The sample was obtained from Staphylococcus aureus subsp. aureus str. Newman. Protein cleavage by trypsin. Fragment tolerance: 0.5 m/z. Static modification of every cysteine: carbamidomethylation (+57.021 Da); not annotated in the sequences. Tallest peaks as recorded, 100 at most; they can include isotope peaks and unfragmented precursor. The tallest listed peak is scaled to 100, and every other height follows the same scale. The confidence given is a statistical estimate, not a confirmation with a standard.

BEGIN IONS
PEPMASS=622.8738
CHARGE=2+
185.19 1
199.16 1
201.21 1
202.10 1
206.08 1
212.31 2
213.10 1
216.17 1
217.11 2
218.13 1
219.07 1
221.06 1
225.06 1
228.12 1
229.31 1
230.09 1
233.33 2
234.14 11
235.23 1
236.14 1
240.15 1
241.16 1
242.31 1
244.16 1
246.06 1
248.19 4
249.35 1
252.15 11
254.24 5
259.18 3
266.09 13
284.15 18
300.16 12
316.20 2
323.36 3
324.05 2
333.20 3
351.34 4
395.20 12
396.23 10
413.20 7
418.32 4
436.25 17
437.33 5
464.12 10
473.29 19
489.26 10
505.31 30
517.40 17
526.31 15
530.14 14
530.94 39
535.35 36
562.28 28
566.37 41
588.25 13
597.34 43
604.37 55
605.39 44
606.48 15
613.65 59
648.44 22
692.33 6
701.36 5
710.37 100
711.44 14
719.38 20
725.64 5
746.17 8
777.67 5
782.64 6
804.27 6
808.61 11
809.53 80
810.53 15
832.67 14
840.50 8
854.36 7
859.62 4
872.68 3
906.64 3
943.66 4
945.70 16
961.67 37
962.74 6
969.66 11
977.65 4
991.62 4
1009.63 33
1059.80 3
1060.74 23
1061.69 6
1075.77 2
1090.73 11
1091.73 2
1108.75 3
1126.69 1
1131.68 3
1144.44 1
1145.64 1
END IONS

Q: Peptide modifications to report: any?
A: Yes, the peptide bears a heavy SILAC label on K4 and a heavy SILAC label on K11.

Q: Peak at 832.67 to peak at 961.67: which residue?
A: The distance between the peaks is 129.00, which fits the residue mass of glutamate (E), 129.04.

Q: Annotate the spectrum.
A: 266.09 y2-H2O+, 284.15 y2+, 300.16 b3+, 395.20 y3-H2O+, 413.20 y3+, 418.32 b4-H2O+, 436.25 b4+, 437.33 b4+ isotope, 473.29 y8++, 517.40 b5-H2O+, 526.31 y4+, 530.94 y9++, 535.35 b5+, 566.37 y10++, 597.34 y5+, 613.65 p-H2O++, 648.44 b6+, 692.33 y6-H2O+, 701.36 b7-H2O+, 710.37 y6+, 711.44 y6+ isotope, 719.38 b7+, 809.53 y7+, 810.53 y7+ isotope, 832.67 b8+, 943.66 b9-H2O+, 945.70 y8+, 961.67 b9+, 962.74 b9+ isotope, 1060.74 y9+, 1061.69 y9+ isotope, 1090.73 b10+, 1091.73 b10+ isotope, 1131.68 y10+

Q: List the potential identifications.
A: LADK(+8)VIALEEK(+8) (prob. 99%)

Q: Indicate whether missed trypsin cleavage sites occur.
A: Missed sites: 0.

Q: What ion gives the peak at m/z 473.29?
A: m/z 473.29, ion y8++, the last 8 residues (KVIALEEK), charge 2+.